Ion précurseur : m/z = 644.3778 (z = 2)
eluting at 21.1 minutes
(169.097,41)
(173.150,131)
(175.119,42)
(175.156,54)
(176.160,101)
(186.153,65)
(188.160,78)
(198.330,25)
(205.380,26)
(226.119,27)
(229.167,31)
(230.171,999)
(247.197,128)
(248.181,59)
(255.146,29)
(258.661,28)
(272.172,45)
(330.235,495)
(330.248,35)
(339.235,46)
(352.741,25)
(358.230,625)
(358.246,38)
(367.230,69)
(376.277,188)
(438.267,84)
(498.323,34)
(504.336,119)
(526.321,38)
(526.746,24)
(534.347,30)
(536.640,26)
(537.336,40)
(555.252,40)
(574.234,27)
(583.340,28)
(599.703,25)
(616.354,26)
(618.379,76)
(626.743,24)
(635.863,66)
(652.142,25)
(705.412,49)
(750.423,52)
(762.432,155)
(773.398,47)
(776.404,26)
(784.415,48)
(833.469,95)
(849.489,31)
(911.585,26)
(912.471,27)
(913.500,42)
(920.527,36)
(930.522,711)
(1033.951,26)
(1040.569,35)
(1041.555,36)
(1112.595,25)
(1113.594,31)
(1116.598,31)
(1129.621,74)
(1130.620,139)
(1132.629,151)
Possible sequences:
  (+229.16)-QPAGSNQK(+229.16) [0.99]
Modifications: a TMT 6/10/11-plex tag on the N-terminus and a TMT 6/10/11-plex tag on K8
Elemental formula: C49[13C]8H96N14[15N]2O17
Backbone bonds with an ion: 7 of 7
Protein match: Nucleolar and coiled-body phosphoprotein 1 (Nolc1, E9Q5C9)
Residues: 414-421
Protein's organism: Mus musculus
Order not fixed by the main ion series: none
Fragment assignments:
(169.097,41) PA internal
(173.150,131) unknown
(175.119,42) unknown
(175.156,54) unknown
(176.160,101) unknown
(186.153,65) unknown
(188.160,78) unknown
(198.330,25) unknown
(205.380,26) unknown
(226.119,27) PAG internal
(229.167,31) unknown
(230.171,999) cleaved tag
(247.197,128) unknown
(248.181,59) unknown
(255.146,29) unknown
(258.661,28) unknown
(272.172,45) unknown
(330.235,495) a1
(330.248,35) unknown
(339.235,46) unknown
(352.741,25) unknown
(358.230,625) b1
(358.246,38) unknown
(367.230,69) unknown
(376.277,188) y1
(438.267,84) unknown
(498.323,34) a3
(504.336,119) y2
(526.321,38) b3
(526.746,24) unknown
(534.347,30) unknown
(536.640,26) unknown
(537.336,40) unknown
(555.252,40) PAGSNQ internal
(574.234,27) unknown
(583.340,28) b4
(599.703,25) unknown
(616.354,26) unknown
(618.379,76) y3
(626.743,24) unknown
(635.863,66) prec-NH3^2
(652.142,25) unknown
(705.412,49) y4
(750.423,52) unknown
(762.432,155) y5
(773.398,47) unknown
(776.404,26) unknown
(784.415,48) b6
(833.469,95) y6
(849.489,31) unknown
(911.585,26) unknown
(912.471,27) b7
(913.500,42) y7-NH3
(920.527,36) unknown
(930.522,711) y7
(1033.951,26) unknown
(1040.569,35) unknown
(1041.555,36) unknown
(1112.595,25) unknown
(1113.594,31) unknown
(1116.598,31) unknown
(1129.621,74) unknown
(1130.620,139) unknown
(1132.629,151) unknown

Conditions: The sample is from Mus musculus. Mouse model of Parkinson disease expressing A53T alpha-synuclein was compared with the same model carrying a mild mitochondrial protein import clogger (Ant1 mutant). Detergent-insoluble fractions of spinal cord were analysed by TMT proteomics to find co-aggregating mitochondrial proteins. Sample details: material: spinal cord, Triton X-100 insoluble fraction; extract: 0.5% Triton X-100 insoluble fraction. enzyme=trypsin. Spectra from Orbitrap Fusion Lumos.